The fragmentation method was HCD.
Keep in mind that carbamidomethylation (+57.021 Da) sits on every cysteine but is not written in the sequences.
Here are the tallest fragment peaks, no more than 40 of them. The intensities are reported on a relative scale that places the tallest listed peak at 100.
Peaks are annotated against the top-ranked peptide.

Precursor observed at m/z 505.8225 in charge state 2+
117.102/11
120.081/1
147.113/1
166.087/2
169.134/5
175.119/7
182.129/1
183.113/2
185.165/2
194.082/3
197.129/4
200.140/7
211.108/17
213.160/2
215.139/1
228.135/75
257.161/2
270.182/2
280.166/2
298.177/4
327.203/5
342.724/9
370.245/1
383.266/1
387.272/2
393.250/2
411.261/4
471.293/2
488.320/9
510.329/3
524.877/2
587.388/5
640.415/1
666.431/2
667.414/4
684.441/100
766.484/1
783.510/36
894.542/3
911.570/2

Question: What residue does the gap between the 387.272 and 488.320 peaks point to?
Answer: The gap amounts to 101.048; the matching residue is threonine (T) at residue mass 101.048.

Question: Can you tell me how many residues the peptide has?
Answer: A total of 9 residues.

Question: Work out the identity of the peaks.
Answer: VP-CO internal = 169.134, y1 = 175.119, LV-CO internal = 185.165, VP internal = 197.129, a2 = 200.140, b2-NH3 = 211.108, LV internal = 213.160, TL internal = 215.139, b2 = 228.135, y2-NH3 = 257.161, PVT-H2O internal = 280.166, PVT internal = 298.177, b3 = 327.203, y6 2+ = 342.724, y3-NH3 = 370.245, y3 = 387.272, PVTL internal = 411.261, y4-NH3 = 471.293, y4 = 488.320, PVTLV internal = 510.329, y5 = 587.388, y6-H2O = 666.431, y6-NH3 = 667.414, y6 = 684.441, y7-NH3 = 766.484, y7 = 783.510, y8-NH3 = 894.542, y8 = 911.570

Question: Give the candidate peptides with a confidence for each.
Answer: VQVPVTLVR, firm, 99%

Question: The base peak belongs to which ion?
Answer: The peak at m/z 684.441 is assigned to y6, which represents the last 6 residues (PVTLVR), charge 1+.

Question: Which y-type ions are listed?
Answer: y1, y3, y4, y5, y6, y7 and y8.

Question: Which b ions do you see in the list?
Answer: b2 and b3.